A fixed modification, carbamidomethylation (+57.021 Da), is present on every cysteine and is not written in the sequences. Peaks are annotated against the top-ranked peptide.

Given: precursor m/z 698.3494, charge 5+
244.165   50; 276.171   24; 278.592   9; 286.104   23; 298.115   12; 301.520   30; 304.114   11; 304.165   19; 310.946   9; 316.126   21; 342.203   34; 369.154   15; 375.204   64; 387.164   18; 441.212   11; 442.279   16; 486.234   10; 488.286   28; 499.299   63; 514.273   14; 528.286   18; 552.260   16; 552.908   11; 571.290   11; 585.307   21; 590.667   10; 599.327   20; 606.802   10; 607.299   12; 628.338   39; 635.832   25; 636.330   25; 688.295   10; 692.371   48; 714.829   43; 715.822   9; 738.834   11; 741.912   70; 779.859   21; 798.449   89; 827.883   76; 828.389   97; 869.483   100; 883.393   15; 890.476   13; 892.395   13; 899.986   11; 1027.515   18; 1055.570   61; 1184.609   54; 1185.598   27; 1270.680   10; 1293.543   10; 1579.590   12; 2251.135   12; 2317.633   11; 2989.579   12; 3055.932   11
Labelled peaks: y2 244.165, y8 890.476, y9 1027.515, y9++ 514.273, y11++ 585.307, y12 1270.680, y12++ 635.832, y13++ 692.371, y14++ 741.912, b4 316.126, b9 883.393, b4-H2O 298.115, int(SDT-H2O) 286.104, int(SDT) 304.114, y12++ M+1 636.330
Proposed peptide: GSGNPADRQFCGGSLVSDTVVLTAAHCVTGTKPK (90%)
PTMs: only the fixed ones; Precursor error: +3.5 ppm; Bonds covered: 9 of 33
Further peaks fit a co-eluting peptide: LVEWAVAEGGPIR (2+, m/z 698.88): b3 342.203, y4 442.279, y5 499.299, y6 628.338, y8 798.449, y9 869.483, y10 1055.570, y11 1184.609

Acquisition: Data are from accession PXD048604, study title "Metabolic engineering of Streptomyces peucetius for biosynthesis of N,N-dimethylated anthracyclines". Source organism: Streptomyces peucetius subsp. caesius. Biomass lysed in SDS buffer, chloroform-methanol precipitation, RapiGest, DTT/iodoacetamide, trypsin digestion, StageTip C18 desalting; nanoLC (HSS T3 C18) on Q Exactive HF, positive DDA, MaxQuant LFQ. Proteins were digested with trypsin. MS instrument: Q Exactive HF | fragmentation: HCD.